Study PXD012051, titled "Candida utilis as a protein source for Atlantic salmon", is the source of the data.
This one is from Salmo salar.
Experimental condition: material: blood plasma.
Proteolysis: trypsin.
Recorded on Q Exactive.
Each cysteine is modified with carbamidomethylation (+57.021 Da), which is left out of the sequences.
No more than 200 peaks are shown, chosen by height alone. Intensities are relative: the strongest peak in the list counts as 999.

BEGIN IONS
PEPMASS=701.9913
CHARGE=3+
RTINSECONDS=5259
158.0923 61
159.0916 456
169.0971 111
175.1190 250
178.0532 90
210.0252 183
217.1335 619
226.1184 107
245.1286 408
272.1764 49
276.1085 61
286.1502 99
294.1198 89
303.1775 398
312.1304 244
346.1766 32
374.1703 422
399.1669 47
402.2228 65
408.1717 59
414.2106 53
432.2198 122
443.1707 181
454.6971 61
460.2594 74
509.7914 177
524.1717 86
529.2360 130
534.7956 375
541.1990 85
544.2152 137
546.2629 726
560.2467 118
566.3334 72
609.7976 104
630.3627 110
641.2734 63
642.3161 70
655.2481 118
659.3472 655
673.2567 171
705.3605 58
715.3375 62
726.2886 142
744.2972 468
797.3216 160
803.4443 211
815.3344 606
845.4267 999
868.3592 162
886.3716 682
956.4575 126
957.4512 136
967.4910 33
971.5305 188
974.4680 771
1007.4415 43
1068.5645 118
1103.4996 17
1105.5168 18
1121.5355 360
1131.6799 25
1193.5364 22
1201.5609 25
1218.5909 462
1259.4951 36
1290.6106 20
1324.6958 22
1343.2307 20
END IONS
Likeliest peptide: SSHMTEAAAPFEWLNEQR
How sure: very strong
Mods: none
Elemental formula: C91H134N26O30S
Share of listed intensity explained: 81%
Backbone bonds with an ion: 15 of 17
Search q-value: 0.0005
Organism: Salmo salar
Precursor neutral mass: 2102.952 Da
Stretches of unproven order: S1-H3
Interpreted peaks: 158.0923 = y1-NH3, 159.0916 = Imm-W, 169.0971 = AP internal, 175.1190 = y1, 217.1335 = PF-CO internal, 245.1286 = PF internal, 286.1502 = y2-NH3, 294.1198 = b3-H2O, 303.1775 = y2, 312.1304 = b3, 374.1703 = PFE internal, 399.1669 = b8-H2O²⁺, 408.1717 = b8²⁺, 414.2106 = y3-H2O, 432.2198 = y3, 443.1707 = b4, 529.2360 = y4-NH3, 544.2152 = b5, 546.2629 = y4, 560.2467 = PFEW internal, 609.7976 = y9²⁺, 642.3161 = y5-NH3, 655.2481 = b6-H2O, 659.3472 = y5, 673.2567 = b6, 726.2886 = b7-H2O, 744.2972 = b7, 797.3216 = b8-H2O, 815.3344 = b8, 845.4267 = y6, 868.3592 = b9-H2O, 886.3716 = b9, 956.4575 = y7-H2O, 957.4512 = y7-NH3, 974.4680 = y7, 1121.5355 = y8, 1201.5609 = y9-NH3, 1218.5909 = y9